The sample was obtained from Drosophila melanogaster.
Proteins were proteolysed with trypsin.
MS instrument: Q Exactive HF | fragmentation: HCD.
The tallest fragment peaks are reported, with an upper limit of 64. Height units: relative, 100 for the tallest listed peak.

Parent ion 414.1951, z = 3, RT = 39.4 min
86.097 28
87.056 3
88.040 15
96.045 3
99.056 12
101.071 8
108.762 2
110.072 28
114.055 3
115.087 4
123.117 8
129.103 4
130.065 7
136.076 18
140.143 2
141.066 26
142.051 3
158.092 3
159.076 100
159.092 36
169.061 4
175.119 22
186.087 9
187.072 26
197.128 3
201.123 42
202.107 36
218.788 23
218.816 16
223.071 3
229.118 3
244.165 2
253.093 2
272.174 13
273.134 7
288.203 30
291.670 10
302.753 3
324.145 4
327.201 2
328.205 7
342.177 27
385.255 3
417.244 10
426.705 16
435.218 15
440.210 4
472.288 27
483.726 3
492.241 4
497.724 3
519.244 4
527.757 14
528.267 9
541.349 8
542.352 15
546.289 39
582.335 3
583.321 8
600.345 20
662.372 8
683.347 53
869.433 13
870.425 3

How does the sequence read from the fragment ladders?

The precursor appears at m/z 414.1951 with charge 3+; its neutral mass is 1239.563 Da.

y series | from C-terminus | start H2O + H+ (19.018):
y1 175.119: +156.101 = R
y2 288.203: +113.084 = L/I
y3 417.244: +129.041 = E
y4 546.289: +129.045 = E
y5 683.347: +137.058 = H
y6 869.433: +186.086 = W
What remains between the final y ion and the whole peptide (MH+)? 371.14 = unidentified residues

Partial sequence: [371.14]WHEELR. Any L could be I.

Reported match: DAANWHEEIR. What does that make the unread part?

371.14 Da is DAAN, whose residues add up to 371.144.
Whole peptide: calculated 1239.563 Da, measured 1239.563.

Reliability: secure, 99%
Fragment annotation: 86.097 is imm(L/I); 87.056 is imm(N); 88.040 is a1; 110.072 is imm(H); 158.092 is y1-NH3; 159.076 is a2; 159.092 is imm(W); 169.061 is b2-H2O; 175.119 is y1; 186.087 is int. AN; 187.072 is b2; 288.203 is y2; 324.145 is int. WH; 342.177 is y5++; 417.244 is y3; 426.705 is y6-NH3++; 435.218 is y6++; 483.726 is y7-NH3++; 492.241 is y7++; 519.244 is y8-NH3++; 527.757 is y8++; 546.289 is y4; 683.347 is y5; 869.433 is y6